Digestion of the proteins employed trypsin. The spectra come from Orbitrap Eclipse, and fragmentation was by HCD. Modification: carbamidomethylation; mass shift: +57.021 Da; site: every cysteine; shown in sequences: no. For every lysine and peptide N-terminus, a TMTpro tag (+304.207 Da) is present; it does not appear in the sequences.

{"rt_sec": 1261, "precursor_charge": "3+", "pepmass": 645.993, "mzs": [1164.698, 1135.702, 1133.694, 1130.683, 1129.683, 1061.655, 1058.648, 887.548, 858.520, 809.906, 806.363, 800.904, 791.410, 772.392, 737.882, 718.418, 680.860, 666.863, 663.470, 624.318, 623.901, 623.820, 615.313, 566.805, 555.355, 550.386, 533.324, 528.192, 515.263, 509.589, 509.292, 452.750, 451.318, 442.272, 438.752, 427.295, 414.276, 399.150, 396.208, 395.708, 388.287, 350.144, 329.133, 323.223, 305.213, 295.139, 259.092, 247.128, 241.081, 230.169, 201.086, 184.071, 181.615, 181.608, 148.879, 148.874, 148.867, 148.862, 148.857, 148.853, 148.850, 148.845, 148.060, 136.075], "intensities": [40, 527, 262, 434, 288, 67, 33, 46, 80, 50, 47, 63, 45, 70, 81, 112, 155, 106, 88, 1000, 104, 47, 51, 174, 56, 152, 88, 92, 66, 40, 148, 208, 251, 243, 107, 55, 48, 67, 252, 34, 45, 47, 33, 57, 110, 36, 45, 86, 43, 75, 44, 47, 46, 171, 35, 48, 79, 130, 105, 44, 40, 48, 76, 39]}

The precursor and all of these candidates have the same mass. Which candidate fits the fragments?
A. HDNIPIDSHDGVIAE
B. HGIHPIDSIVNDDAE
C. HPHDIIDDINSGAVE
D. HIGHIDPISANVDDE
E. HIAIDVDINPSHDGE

Option C, HPHDIIDDINSGAVE. Per candidate, the matched b and y ions number 2 for A, 2 for B, 12 for C, 3 for D and 3 for E.

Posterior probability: 0.99
What each peak is:
148.060 y1
247.128 y2
305.213 cleaved tag
350.144 internal-PHD
396.208 b4^2
414.276 a1
442.272 b1
452.750 b5^2
509.292 b6^2
566.805 b7^2
615.313 b8-H2O^2
624.318 b8^2
680.860 b9^2
737.882 b10^2
772.392 b11-H2O^2
791.410 b4
800.904 b12-H2O^2
809.906 b12^2